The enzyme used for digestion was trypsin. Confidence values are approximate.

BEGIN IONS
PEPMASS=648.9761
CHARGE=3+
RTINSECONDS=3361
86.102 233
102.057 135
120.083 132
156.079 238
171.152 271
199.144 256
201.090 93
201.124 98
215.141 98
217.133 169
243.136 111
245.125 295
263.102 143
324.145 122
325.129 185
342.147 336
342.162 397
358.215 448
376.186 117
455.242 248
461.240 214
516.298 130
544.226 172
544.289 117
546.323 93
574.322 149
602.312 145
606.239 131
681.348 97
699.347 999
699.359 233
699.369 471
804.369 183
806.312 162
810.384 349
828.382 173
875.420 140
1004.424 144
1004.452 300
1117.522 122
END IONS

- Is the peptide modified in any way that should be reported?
  Yes. Modification(s): deamidation on N6.

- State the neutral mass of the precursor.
  In daltons, 1943.906, from (m/z − 1.00728) × 3.

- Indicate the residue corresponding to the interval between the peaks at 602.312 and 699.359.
  The peaks are 97.047 apart, matching proline (P) with residue mass 97.053.

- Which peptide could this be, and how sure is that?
  VVFDLN[Deamidated]DAEIEPFLWH, 95%

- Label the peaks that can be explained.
  156.079: y1, 342.162: y2, 455.242: y3, 602.312: y4, 699.359: y5, 199.144: b2, 461.240: b4, 574.322: b5, 804.369: b7, 875.420: b8, 1004.452: b9, 1117.522: b10, 324.145: y2-H2O, 810.384: y6-H2O, 171.152: a2, 358.215: PFL internal, 376.186: FDL internal, 544.289: PFLW internal, 120.083: immonium F

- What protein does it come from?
  Iron(III) ABC transporter periplasmic iron-binding protein (CeuE) (BCM300_01601, A0A238GXA7, Helicobacter pylori), residues 321 to 336 (shared; other genes: 14).

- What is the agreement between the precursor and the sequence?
  Calculated m/z 648.9841 implies an error of -12.4 ppm.